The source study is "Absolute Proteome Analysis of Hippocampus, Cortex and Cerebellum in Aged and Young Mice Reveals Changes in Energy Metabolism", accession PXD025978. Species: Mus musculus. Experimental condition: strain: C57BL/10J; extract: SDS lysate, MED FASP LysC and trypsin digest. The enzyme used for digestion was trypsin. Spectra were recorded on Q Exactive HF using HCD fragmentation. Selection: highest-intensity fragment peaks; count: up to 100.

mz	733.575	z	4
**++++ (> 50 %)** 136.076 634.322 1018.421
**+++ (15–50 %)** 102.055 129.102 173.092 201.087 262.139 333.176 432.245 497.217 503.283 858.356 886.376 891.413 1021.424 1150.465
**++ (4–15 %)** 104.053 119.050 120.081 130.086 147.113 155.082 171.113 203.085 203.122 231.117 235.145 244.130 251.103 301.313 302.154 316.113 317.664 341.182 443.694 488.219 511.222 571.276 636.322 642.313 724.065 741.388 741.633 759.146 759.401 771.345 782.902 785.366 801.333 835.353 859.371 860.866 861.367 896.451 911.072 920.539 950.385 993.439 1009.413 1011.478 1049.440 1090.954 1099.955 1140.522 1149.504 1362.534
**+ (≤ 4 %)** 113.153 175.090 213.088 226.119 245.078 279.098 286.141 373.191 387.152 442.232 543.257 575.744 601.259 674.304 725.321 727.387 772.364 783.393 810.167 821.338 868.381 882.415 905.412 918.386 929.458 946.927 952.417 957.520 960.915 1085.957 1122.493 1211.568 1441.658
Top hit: AEDAREEGYEPDKTEAEDYVMAVADK, probability 99%
Elemental formula: C123H187N31O50S
Explained intensity: 76%
Bonds covered: 21 of 25
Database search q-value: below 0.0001
Protein match: Microtubule-associated protein 1B (Map1b, P14873)
Assigned peaks:
- imm Y, 136.076
- y6, 634.322
- b18++, 1018.421
- b10, 1150.465
- y5, 503.283
- y3, 333.176
- y4, 432.245
- b9, 1021.424
- a2, 173.092
- imm E, 102.055
- y1-H2O, 129.102
- y16++, 891.413
- y2, 262.139
- b2, 201.087
- b8, 858.356
- y1, 147.113
- b19++, 1099.955
- imm M, 104.053
- VMA internal, 302.154
- y8, 896.451
- b7, 801.333
- b15++ M+1, 861.367
- y9, 1011.478
- MA internal, 203.085
- b15++, 860.866
- b3, 316.113
- y24+++, 911.072
- PDK internal, 341.182
- DY-CO internal, 251.103
- y6++, 317.664
- y1-NH3, 130.086
- y14++, 785.366
- b12, 1362.534
- b18-H2O++, 1009.413
- b9++, 511.222
- PDKTEA internal, 642.313
- y10, 1140.522
- b19-H2O++, 1090.954
- b20++, 1149.504
- VM internal, 231.117
- VM-CO internal, 203.122
- PDKTE internal, 571.276
- AV internal, 171.113
- y2-H2O, 244.130
- b17++, 960.915
- y13, 1441.658
- y16-H2O++, 882.415
- b5, 543.257
- MAVA internal, 373.191
- DY internal, 279.098
- PD internal, 213.088
- b10++, 575.744
- ED internal, 245.078
- MA-CO internal, 175.090
- VAD internal, 286.141
- b4, 387.152
- y17-H2O++, 946.927
- PDKT internal, 442.232
- y11, 1211.568